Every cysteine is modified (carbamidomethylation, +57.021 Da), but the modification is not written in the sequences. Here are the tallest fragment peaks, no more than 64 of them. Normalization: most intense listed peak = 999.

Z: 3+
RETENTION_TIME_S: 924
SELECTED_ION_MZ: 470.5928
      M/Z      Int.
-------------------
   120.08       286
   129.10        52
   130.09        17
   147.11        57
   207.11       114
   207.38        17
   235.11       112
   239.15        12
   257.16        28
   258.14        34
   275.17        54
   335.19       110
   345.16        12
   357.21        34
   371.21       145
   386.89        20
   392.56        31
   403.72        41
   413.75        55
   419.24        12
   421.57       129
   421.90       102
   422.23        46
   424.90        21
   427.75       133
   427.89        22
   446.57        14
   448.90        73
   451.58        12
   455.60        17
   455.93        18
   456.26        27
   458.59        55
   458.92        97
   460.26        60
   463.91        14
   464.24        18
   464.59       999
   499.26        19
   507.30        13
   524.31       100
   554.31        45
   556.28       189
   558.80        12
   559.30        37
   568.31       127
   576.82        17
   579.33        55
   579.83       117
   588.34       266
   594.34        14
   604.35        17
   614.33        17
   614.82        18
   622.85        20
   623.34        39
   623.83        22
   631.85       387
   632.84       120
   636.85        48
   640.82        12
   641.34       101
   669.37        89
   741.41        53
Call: FSQKIHLGSHQK
Chance of being right: 0.99
Formula: C63H100N20O17; Monoisotopic mass: 1408.7575 Da; Intensity explained: 79%; Measured neutral mass: 1408.757 Da; Order not shown by the fragments: S9-H10
What each peak is: [(120.08, "immonium F"), (129.10, "y1-H2O"), (130.09, "y1-NH3"), (147.11, "y1"), (207.11, "a2"), (235.11, "b2"), (257.16, "y2-H2O"), (258.14, "y2-NH3"), (275.17, "y2"), (335.19, "y6^2+"), (345.16, "b3-H2O"), (371.21, "b6^2+"), (392.56, "y10^3+"), (403.72, "y7^2+"), (419.24, "b7-NH3^2+"), (421.57, "y11^3+"), (427.75, "b7^2+"), (456.26, "b8^2+"), (460.26, "y8^2+"), (464.59, "p-H2O^3+"), (499.26, "y4"), (507.30, "QKIH internal"), (524.31, "y9^2+"), (556.28, "y5"), (559.30, "b10-H2O^2+"), (568.31, "b10^2+"), (579.33, "y10-H2O^2+"), (579.83, "y10-NH3^2+"), (588.34, "y10^2+"), (604.35, "b5"), (622.85, "y11-H2O^2+"), (623.34, "y11-NH3^2+"), (631.85, "y11^2+"), (669.37, "y6"), (741.41, "b6")]

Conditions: Recorded for this sample: run type: standard. The experiment used HCD for fragmentation. These are synthetic peptides, not a digest.